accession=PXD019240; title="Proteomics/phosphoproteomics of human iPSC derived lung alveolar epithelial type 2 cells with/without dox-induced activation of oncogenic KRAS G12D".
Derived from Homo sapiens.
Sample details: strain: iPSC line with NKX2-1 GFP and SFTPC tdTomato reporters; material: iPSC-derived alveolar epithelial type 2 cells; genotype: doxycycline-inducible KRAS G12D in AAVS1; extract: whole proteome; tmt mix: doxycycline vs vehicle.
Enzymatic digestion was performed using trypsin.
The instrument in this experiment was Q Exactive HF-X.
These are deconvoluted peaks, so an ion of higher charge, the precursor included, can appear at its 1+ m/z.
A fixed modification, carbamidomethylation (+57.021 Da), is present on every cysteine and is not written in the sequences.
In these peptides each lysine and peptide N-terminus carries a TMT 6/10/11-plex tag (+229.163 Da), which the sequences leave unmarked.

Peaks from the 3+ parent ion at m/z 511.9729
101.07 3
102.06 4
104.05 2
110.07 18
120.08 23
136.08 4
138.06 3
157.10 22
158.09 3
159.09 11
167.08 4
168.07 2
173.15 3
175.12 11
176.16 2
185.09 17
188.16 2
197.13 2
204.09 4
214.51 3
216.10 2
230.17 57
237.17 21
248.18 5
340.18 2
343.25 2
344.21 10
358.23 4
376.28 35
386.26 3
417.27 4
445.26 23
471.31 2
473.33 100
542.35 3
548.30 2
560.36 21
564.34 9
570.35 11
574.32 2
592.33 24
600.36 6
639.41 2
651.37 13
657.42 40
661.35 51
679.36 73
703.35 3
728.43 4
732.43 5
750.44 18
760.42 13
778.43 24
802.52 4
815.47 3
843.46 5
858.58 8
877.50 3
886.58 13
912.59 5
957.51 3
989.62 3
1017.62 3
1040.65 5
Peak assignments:
376.28 y1 +K
473.33 y2 +P
237.17 y2²⁺
560.36 y3 +S
657.42 y4 +P
344.21 b1 +N
445.26 b2 +T
592.33 b3 +F
679.36 b4 +S
778.43 b5 +V
877.50 b6 +V
542.35 y3-H2O
639.41 y4-H2O
574.32 b3-H2O
661.35 b4-H2O
760.42 b5-H2O
417.27 a2
564.34 a3
651.37 a4
750.44 a5
157.10 int. PS-CO
167.08 int. PS-H2O
185.09 int. PS
197.13 int. VP
120.08 imm. F
230.17 cleaved tag
Peptide matches: {"NTFSVVPSPK": "secure, 99%"}
Modified residues: only the fixed ones | Formula: C65[13C]8H118N14[15N]2O19 | Bond coverage: 9 of 9 | Peptide ends: one end was not made by the enzyme | Residues the ladder does not order: none